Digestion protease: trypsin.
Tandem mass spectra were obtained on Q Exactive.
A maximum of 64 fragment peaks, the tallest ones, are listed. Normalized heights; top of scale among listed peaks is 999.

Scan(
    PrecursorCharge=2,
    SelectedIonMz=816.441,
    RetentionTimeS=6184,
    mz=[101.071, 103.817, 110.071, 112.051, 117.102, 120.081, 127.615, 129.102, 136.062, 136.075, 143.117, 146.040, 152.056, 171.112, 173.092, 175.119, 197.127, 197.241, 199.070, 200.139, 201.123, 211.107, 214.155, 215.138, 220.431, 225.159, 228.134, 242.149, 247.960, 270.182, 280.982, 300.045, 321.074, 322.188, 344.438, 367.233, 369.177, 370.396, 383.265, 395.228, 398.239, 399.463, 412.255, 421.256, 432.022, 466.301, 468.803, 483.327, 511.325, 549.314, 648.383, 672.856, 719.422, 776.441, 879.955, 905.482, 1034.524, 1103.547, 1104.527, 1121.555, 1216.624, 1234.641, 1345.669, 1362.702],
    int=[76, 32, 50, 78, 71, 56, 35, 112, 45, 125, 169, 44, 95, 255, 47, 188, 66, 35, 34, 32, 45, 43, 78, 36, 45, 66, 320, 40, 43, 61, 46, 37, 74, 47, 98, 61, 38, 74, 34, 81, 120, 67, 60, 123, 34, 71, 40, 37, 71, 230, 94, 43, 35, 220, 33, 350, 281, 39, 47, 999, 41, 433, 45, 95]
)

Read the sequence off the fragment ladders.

For the precursor at m/z 816.441 in charge state 2+, the neutral mass is 1630.867 Da.

Here is the y series, read from the C-terminus and starting from water plus a proton (19.018):
y1 175.119: +156.101 = R
y2 322.188: +147.069 = F
y3 421.256: +99.068 = V
y4 549.314: +128.058 = Q
y5 648.383: +99.069 = V
y6 719.422: +71.039 = A
y7 776.441: +57.019 = G
y8 905.482: +129.041 = E
y9 1034.524: +129.042 = E
y10 1121.555: +87.031 = S
y11 1234.641: +113.086 = L/I
y12 1362.702: +128.061 = Q
Gap between the last y ion and the whole peptide (MH+): 269.17 = a gap that fits L/I + R (order open)

b ladder (N-terminus first), start = proton (1.007):
b2 171.112: +170.105 = a gap that fits A + V, or G + L/I (order open)
b3 270.182: +99.070 = V
b4 398.239: +128.057 = Q
b5 511.325: +113.086 = L/I

From these steps alone: [170.105 Da]VQLSEEGAVQVFR. L is written for L/I.

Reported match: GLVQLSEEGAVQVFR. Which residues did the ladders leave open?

GL accounts for the 170.105 gap (calc. 170.106).
Peptide mass: 1630.868 Da (calculated).

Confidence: confident, 99%
Annotation:
  101.071 imm Q
  120.081 imm F
  143.117 a2
  171.112 b2
  175.119 y1
  200.139 int(VQ-CO)
  201.123 int(LS)
  214.155 int(QL-CO)
  228.134 int(VQ)
  242.149 int(QL)
  270.182 b3
  322.188 y2
  398.239 b4
  421.256 y3
  483.327 a5
  511.325 b5
  549.314 y4
  648.383 y5
  672.856 y12-H2O++
  719.422 y6
  776.441 y7
  905.482 y8
  1034.524 y9
  1103.547 y10-H2O
  1104.527 y10-NH3
  1121.555 y10
  1216.624 y11-H2O
  1234.641 y11
  1345.669 y12-NH3
  1362.702 y12